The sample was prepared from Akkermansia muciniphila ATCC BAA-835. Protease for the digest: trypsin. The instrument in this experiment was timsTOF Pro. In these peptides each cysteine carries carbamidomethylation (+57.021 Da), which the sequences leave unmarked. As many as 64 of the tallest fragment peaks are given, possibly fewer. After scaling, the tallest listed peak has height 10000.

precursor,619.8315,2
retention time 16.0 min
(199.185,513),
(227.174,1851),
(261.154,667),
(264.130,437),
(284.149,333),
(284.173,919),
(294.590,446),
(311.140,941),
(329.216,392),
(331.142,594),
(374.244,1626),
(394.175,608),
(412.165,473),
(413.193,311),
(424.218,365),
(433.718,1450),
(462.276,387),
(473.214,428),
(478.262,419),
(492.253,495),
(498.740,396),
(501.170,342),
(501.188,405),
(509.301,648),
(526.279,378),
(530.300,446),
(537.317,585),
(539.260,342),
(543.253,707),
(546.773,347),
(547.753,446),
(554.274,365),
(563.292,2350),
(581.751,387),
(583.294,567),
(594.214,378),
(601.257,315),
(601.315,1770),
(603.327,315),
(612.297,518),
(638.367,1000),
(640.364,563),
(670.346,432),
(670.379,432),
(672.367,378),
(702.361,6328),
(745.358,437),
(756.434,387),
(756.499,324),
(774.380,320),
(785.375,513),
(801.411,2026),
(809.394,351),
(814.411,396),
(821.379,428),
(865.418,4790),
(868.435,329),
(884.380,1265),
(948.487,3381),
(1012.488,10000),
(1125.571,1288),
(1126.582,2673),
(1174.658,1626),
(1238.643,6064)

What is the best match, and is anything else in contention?
1) ILFYTGM[Oxidation]IHK: confident

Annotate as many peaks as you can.
- 227.17: b(2)+
- 284.17: y(2)+
- 311.14: int FY
- 374.24: b(3)+
- 424.22: y(7)-H2O++
- 526.28: y(4)-H2O+
- 537.32: b(4)+
- 546.77: b(9)++
- 563.29: y(9)++
- 601.32: y(5)+
- 638.37: b(5)+
- 702.36: y(6)+
- 865.42: y(7)+
- 1012.49: y(8)+
- 1125.57: y(9)+

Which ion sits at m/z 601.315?
The ion y(5)+ gives the peak at m/z 601.315; it corresponds to the last 5 residues (GMIHK), charge 1+.

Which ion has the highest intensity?
That's y(8)+ at m/z 1012.488, in other words the last 8 residues (FYTGMIHK), charge 1+.

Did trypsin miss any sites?
The peptide contains none.